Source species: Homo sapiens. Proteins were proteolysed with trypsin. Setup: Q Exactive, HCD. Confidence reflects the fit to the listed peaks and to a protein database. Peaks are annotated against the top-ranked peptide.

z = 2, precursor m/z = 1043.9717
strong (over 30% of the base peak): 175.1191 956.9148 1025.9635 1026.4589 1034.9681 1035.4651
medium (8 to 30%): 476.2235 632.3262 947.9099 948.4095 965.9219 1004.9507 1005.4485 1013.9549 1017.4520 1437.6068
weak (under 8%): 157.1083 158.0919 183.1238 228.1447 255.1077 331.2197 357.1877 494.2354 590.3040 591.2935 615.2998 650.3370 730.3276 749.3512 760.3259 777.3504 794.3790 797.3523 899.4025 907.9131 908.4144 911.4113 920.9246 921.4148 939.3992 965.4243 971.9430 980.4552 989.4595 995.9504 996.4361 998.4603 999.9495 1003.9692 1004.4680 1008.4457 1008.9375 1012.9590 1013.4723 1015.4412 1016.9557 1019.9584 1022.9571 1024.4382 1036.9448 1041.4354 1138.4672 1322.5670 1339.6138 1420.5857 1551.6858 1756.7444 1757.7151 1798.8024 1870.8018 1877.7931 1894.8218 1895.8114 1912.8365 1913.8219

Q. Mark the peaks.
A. 1035.4651 precursor-NH3 2+, 1034.9681 precursor-H2O 2+, 956.9148 b17 2+, 175.1191 y1, 1437.6068 b13, 632.3262 y5-H2O, 948.4095 b17-NH3 2+, 947.9099 b17-H2O 2+, 476.2235 y4-H2O, 965.9219 y17 2+, 1913.8219 y17-NH3, 650.3370 y5, 357.1877 b3, 1912.8365 b17, 777.3504 b7, 1895.8114 b17-NH3, 494.2354 y4, 1420.5857 b13-NH3, 1894.8218 b17-H2O, 1138.4672 b10, 899.4025 b16 2+, 157.1083 y1-H2O, 591.2935 b5, 158.0919 y1-NH3, 797.3523 b14 2+, 760.3259 b7-NH3, 228.1447 b2

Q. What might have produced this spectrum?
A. RAEFSGEC[Carbamidomethyl]SNLADRGFDR [99%]

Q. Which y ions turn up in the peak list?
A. y1, y4, y5 and y17.

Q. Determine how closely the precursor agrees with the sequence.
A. We calculate m/z 1043.9716, so the error is +0.1 ppm.

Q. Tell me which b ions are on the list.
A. b2, b3, b5, b7, b10, b13, b14, b16 and b17.